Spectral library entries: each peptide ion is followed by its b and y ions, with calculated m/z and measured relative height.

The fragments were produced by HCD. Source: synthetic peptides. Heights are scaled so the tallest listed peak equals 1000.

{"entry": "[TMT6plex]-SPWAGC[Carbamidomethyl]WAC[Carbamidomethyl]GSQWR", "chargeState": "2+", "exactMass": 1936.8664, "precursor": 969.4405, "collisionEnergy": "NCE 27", "x": [175.119, 317.202, 361.198, 489.257, 576.289, 600.334, 633.310, 671.371, 728.393, 793.341, 811.343, 864.378, 888.424, 1050.457, 1074.503, 1145.540, 1210.488, 1267.510, 1305.571, 1338.547, 1621.679], "int": [140, 1000, 50, 40, 40, 180, 100, 240, 70, 100, 530, 90, 90, 90, 50, 90, 30, 180, 40, 100, 160], "label": ["y1", "b1", "y2", "y3", "y4", "b3", "y5", "b4", "b5", "y6", "y13++", "y7", "b6", "y8", "b7", "b8", "y9", "y10", "b9", "y11", "y13"]}

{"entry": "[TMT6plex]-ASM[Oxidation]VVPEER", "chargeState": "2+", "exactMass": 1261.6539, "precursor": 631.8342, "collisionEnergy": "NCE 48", "x": [175.119, 301.207, 304.162, 388.239, 433.204, 530.257, 535.275, 629.325, 634.343, 728.394, 733.412], "int": [1000, 370, 840, 370, 20, 250, 130, 60, 50, 60, 10], "label": ["y1", "b1", "y2", "b2", "y3", "y4", "b3", "y5", "b4", "y6", "b5"]}

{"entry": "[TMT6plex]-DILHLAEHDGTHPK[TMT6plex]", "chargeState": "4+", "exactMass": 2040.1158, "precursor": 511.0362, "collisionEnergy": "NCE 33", "x": [237.168, 305.697, 340.852, 345.197, 354.716, 376.276, 384.732, 407.546, 411.258, 442.245, 444.237, 445.240, 446.776, 458.281, 473.328, 490.927, 510.775, 523.605, 566.316, 571.365, 575.296, 579.827, 610.387, 610.815, 637.341, 665.851, 667.357, 708.424, 711.435, 716.375, 735.886, 768.457, 784.905, 821.508, 883.484, 892.545, 1021.588], "int": [310, 80, 20, 70, 610, 230, 150, 20, 130, 50, 20, 70, 110, 130, 1000, 100, 380, 70, 40, 540, 120, 40, 60, 470, 180, 60, 250, 130, 10, 100, 30, 30, 30, 20, 30, 10, 30], "label": ["y2++", "y3++", "y7+++", "b1", "b4++", "y1", "y5++", "y9+++", "b5++", "y6++", "b10+++", "y10+++", "b6++", "b2", "y2", "y11+++", "y7++", "b12+++", "y13+++", "b3", "y8++", "b8++", "y3", "y9++", "b9++", "b10++", "y10++", "b4", "y4", "b11++", "y11++", "y5", "b12++", "b5", "y6", "b6", "b7"]}

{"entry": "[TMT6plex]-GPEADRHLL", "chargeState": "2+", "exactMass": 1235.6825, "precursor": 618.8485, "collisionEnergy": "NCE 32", "x": [132.102, 287.192, 382.245, 428.230, 496.759, 513.287, 538.346, 553.301, 699.351, 724.410, 855.452, 950.505], "int": [110, 240, 340, 440, 270, 240, 620, 1000, 560, 190, 210, 270], "label": ["y1", "b1", "y3", "b6++", "b7++", "b3", "y4", "b8++", "b5", "y6", "b6", "y8"]}

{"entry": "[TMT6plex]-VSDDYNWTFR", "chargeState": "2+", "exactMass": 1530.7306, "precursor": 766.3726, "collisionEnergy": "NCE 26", "x": [175.119, 322.187, 329.239, 416.271, 423.235, 531.298, 609.314, 646.325, 723.357, 809.388, 886.421, 923.431, 1001.448, 1109.510, 1116.474, 1203.506, 1210.558, 1357.626], "int": [300, 70, 350, 60, 30, 640, 50, 1000, 70, 110, 940, 370, 590, 160, 60, 580, 160, 160], "label": ["y1", "y2", "b1", "b2", "y3", "b3", "y4", "b4", "y5", "b5", "y6", "b6", "y7", "b7", "y8", "y9", "b8", "b9"]}

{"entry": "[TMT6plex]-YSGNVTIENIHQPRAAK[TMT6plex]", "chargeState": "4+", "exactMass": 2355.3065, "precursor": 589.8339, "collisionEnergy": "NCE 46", "x": [346.212, 376.276, 386.256, 393.234, 447.313, 450.285, 480.266, 518.350, 518.814, 537.287, 569.335, 575.356, 632.378, 651.330, 696.899, 750.398, 753.441, 771.504, 803.965, 851.446, 899.562, 1036.621], "int": [20, 180, 90, 160, 60, 70, 140, 90, 170, 350, 20, 50, 100, 1000, 110, 150, 50, 50, 30, 100, 20, 30], "label": ["y7+++", "y1", "y5++", "b1", "y2", "y6++", "b2", "y3", "y7++", "b3", "y13+++", "y8++", "y9++", "b4", "y10++", "b5", "y11++", "y5", "y12++", "b6", "y6", "y7"]}

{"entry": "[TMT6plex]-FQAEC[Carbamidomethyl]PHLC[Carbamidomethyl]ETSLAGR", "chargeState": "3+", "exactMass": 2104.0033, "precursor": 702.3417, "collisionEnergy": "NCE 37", "x": [175.119, 232.140, 303.178, 377.239, 416.262, 503.294, 505.297, 550.263, 572.282, 576.334, 604.341, 606.805, 620.809, 686.821, 700.824, 705.377, 733.384, 751.342, 800.864, 801.866, 845.382, 865.408, 893.415, 962.460, 1006.499, 1099.519, 1143.557, 1240.610, 1400.641, 1529.683], "int": [320, 60, 80, 130, 60, 110, 310, 410, 140, 350, 270, 80, 100, 70, 30, 880, 220, 70, 30, 30, 30, 870, 1000, 40, 740, 40, 200, 210, 40, 30], "label": ["y1", "y2", "y3", "b1", "y4", "y5", "b2", "b7++", "y10++", "b3", "y6", "b8++", "y11++", "b9++", "y12++", "b4", "y7", "b10++", "y14++", "b11++", "b12++", "b5", "y8", "b6", "y9", "b7", "y10", "y11", "y12", "y13"]}

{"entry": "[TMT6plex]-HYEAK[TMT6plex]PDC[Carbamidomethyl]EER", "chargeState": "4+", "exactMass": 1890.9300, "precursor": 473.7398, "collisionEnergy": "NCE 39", "x": [175.119, 184.118, 265.650, 304.162, 330.171, 363.215, 365.690, 367.229, 403.161, 433.204, 544.319, 581.790, 593.235, 617.308, 650.359, 659.335, 681.830, 708.262, 730.372, 763.361, 805.315], "int": [180, 80, 110, 220, 430, 80, 150, 1000, 110, 50, 260, 110, 350, 170, 20, 150, 70, 260, 60, 10, 390], "label": ["y1", "b1++", "b2++", "y2", "b3++", "b5+++", "b4++", "b1", "y6++", "y3", "b5++", "y7++", "y4", "y8++", "b7++", "b3", "y9++", "y5", "b4", "y10++", "y6"]}

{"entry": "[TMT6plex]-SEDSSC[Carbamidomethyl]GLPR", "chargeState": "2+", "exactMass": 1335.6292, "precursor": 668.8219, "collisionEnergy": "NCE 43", "x": [175.119, 272.172, 317.202, 442.277, 446.245, 561.272, 648.304, 689.340, 735.336, 776.372, 891.399, 895.366, 952.388, 1020.441, 1065.472], "int": [494, 483, 247, 112, 225, 944, 169, 67, 202, 1000, 202, 157, 562, 124, 112], "label": ["y1", "y2", "b1", "y4", "b2", "b3", "b4", "y6", "b5", "y7", "y8", "b6", "b7", "y9", "b8"]}

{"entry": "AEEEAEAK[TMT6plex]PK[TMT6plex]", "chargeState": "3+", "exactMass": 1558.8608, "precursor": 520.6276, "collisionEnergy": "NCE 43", "x": [201.087, 237.168, 330.130, 376.276, 415.797, 451.315, 459.172, 473.328, 515.837, 551.355, 615.877, 680.398], "int": [550, 30, 120, 180, 180, 420, 20, 1000, 310, 440, 260, 220], "label": ["b2", "y2++", "b3", "y1", "y3++", "y4++", "b4", "y2", "y5++", "y6++", "y7++", "y8++"]}